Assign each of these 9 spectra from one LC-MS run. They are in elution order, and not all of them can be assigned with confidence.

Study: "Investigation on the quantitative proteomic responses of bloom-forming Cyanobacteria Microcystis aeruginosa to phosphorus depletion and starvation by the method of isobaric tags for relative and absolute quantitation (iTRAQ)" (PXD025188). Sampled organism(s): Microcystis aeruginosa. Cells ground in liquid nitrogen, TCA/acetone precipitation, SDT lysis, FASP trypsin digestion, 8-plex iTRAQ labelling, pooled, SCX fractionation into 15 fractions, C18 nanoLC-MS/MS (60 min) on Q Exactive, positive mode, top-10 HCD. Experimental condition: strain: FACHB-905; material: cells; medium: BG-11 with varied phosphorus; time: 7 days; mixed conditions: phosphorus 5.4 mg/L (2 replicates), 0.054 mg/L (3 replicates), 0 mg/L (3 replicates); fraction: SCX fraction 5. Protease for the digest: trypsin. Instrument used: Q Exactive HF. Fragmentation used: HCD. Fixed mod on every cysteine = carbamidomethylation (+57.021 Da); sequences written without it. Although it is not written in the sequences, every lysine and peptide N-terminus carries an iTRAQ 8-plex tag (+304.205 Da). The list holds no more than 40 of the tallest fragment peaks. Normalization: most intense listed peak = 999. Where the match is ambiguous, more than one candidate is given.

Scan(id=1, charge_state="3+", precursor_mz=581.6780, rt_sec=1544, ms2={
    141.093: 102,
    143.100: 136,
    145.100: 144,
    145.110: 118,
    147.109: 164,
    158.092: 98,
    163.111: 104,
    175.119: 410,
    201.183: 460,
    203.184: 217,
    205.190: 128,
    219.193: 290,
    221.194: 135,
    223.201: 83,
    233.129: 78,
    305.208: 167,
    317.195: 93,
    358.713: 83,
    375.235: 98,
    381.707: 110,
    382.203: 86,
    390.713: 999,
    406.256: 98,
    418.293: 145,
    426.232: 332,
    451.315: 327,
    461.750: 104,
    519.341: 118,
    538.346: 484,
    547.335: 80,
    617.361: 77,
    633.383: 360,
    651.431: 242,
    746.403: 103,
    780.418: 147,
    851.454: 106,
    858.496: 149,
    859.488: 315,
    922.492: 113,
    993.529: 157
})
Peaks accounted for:
- 305.208: intact tag
- 406.256: b1
- 451.315: y1
- 519.341: b2
- 538.346: y2
- 633.383: b3
- 651.431: y3
- 780.418: b4
- 851.454: b5
- 858.496: b6-CH4SO
- 922.492: b6
- 993.529: b7
Proposed peptide: TLNM(+15.99)AAAVISK
Confidence in the match: 0.99
Also possible: none

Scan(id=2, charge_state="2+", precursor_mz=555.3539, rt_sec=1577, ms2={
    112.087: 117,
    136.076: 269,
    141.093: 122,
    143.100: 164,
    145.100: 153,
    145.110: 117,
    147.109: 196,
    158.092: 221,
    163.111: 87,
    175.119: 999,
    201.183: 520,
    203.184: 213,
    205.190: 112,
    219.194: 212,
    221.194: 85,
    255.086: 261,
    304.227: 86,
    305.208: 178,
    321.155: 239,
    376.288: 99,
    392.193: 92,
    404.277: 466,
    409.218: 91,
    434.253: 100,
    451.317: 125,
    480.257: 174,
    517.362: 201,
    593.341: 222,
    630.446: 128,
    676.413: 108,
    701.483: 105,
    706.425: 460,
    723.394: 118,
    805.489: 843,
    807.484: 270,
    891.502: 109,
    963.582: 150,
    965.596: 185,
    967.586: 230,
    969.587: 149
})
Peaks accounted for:
- 112.087: imm(R-NH3)
- 136.076: imm(Y)
- 158.092: y1-NH3
- 175.119: y1
- 321.155: y2-NH3
- 376.288: a1
- 392.193: y3-NH3
- 404.277: b1
- 409.218: y3
- 480.257: y4
- 517.362: b2
- 593.341: y5
- 630.446: b3
- 701.483: b4
- 706.425: y6
Proposed peptide: VILAAYR
Confidence in the match: 0.99
Also possible: none

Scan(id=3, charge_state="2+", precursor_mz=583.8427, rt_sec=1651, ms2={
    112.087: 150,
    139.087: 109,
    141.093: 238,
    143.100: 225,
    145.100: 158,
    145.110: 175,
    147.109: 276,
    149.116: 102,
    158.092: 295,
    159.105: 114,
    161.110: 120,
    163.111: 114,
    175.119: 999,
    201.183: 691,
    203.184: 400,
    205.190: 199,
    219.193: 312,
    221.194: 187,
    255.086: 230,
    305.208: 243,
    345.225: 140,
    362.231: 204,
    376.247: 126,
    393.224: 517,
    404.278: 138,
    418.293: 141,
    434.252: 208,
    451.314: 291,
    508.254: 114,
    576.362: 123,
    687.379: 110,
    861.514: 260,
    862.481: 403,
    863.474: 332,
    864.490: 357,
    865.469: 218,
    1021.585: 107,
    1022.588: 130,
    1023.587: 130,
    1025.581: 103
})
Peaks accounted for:
- 112.087: imm(R-NH3)
- 158.092: y1-NH3
- 175.119: y1
- 345.225: y3
- 362.231: b1
Proposed peptide: GIAFELGR
Confidence in the match: 0.60
Also possible: none

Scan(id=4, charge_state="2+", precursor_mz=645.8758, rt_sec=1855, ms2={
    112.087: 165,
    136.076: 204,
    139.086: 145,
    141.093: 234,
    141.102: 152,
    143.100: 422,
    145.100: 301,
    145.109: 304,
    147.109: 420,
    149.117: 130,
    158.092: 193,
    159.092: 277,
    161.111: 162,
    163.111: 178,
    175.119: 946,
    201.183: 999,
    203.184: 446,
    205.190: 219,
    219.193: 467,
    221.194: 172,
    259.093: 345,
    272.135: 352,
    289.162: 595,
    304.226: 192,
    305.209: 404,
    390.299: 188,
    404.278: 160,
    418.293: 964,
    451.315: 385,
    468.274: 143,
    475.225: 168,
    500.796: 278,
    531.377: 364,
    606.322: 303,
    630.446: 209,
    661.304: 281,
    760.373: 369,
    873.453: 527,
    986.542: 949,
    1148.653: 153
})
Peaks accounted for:
- 112.087: imm(R-NH3)
- 158.092: y1-NH3
- 159.092: imm(W)
- 175.119: y1
- 272.135: y2-NH3
- 289.162: y2
- 390.299: a1
- 418.293: b1
- 475.225: y4
- 531.377: b2
- 630.446: b3
- 661.304: y5
- 760.373: y6
- 873.453: y7
Proposed peptide: LIVWGENR
Confidence in the match: 0.99
Also possible: none

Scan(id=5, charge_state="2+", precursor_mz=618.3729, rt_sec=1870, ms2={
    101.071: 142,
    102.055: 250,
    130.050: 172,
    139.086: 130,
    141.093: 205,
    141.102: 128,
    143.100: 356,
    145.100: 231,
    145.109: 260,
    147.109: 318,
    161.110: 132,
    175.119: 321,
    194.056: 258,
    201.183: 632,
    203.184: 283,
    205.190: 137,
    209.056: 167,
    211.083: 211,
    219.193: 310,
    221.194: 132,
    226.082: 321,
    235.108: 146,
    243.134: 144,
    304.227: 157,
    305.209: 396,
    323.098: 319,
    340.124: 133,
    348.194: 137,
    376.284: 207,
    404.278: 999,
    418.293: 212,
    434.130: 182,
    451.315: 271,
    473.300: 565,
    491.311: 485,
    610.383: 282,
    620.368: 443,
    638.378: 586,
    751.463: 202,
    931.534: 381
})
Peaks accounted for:
- 101.071: imm(Q)
- 175.119: y1
Proposed peptide: MQAILLSR
Confidence in the match: 0.60
Also possible: none

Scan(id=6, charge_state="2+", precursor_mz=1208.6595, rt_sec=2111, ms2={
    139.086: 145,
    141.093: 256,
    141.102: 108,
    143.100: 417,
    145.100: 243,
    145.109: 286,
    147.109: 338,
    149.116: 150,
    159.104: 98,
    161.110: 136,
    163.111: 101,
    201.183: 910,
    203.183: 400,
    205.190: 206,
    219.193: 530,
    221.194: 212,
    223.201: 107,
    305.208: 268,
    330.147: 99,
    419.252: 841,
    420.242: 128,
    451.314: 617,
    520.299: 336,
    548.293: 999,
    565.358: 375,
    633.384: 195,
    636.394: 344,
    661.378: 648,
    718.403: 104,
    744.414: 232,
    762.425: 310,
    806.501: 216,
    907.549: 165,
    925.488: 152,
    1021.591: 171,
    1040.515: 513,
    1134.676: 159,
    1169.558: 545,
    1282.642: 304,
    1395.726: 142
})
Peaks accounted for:
- 305.208: intact tag
- 419.252: b1
- 451.314: y1
- 520.299: a2
- 548.293: b2
- 565.358: y2
- 633.384: a3
- 636.394: y3
- 661.378: b3
- 744.414: b4-H2O
- 762.425: b4
- 806.501: y5
- 907.549: y6
- 925.488: b5
- 1021.591: y7
- 1040.515: b6
- 1134.676: y8
- 1169.558: b7
- 1282.642: b8
- 1395.726: b9
Proposed peptide: NELTYDEILNTGLANK
Confidence in the match: 0.99
Also possible: none

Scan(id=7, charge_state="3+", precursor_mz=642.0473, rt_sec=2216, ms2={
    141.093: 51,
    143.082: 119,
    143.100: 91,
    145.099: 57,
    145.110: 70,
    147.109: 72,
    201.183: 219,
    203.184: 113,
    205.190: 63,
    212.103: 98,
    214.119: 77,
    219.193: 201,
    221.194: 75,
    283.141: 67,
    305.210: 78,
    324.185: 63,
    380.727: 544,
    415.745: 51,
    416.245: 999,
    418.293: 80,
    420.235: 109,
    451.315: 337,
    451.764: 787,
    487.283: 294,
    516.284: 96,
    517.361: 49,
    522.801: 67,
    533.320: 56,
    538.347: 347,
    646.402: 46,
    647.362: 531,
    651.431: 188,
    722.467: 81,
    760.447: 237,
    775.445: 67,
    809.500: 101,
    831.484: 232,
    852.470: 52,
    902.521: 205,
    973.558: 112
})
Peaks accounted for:
- 214.119: int. AAA
- 305.210: intact tag
- 420.235: b1
- 451.315: y1
- 533.320: b2
- 538.347: y2
- 647.362: b3
- 651.431: y3
- 722.467: y4
- 760.447: b4
- 809.500: y5
- 831.484: b5
- 902.521: b6
- 973.558: b7
Proposed peptide: DINIAAAAASALSK
Confidence in the match: 0.99
Also possible: none

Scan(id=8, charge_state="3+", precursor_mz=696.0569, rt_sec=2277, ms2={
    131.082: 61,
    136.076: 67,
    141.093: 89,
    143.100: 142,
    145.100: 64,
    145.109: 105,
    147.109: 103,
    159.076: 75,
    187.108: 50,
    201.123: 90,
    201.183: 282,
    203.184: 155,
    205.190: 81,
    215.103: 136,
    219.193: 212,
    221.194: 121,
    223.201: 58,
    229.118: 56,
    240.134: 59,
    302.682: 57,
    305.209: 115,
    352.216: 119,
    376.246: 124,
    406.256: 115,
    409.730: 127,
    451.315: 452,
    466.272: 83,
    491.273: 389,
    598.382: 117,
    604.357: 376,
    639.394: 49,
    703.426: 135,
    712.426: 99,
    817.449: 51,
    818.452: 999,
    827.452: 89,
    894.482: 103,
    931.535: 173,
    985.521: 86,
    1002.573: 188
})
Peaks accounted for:
- 131.082: int. SA-CO
- 159.076: int. SA
- 187.108: int. VS
- 201.123: int. DI-CO
- 215.103: int. VD
- 229.118: int. DI
- 305.209: intact tag
- 376.246: b1
- 451.315: y1
- 491.273: b2
- 598.382: y2
- 604.357: b3
- 703.426: b4
- 712.426: y3
- 818.452: b5
- 827.452: y4
- 931.535: b6
- 985.521: y6
- 1002.573: b7
Proposed peptide: ADIVDIAVSADNFK
Confidence in the match: 0.99
Also possible: none

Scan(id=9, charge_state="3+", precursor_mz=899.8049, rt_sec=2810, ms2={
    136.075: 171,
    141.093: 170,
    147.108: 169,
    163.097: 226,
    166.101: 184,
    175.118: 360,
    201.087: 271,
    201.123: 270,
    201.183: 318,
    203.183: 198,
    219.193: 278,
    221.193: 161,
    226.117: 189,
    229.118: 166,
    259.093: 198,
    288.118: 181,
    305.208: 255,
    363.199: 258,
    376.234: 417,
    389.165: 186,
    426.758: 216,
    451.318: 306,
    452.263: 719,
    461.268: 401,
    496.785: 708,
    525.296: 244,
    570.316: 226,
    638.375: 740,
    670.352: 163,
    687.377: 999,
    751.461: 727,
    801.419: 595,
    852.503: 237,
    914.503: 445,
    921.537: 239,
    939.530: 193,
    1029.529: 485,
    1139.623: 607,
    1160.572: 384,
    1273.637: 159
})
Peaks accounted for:
- 136.075: imm(Y)
- 175.118: y1
- 201.087: int. AE
- 201.123: int. VT
- 226.117: int. PGA
- 229.118: int. EV
- 288.118: int. SAE
- 363.199: y3
- 389.165: int. TSAE
- 525.296: b2
- 638.375: b3
- 670.352: y7-NH3
- 687.377: y7
- 751.461: b4
- 801.419: y8
- 852.503: b5
- 914.503: y9
- 921.537: b6-H2O
- 1029.529: y10
- 1139.623: b8
- 1160.572: y11
Proposed peptide: GYLITSAEVADLMDINPGAVTSR
Confidence in the match: 0.99
Also possible: none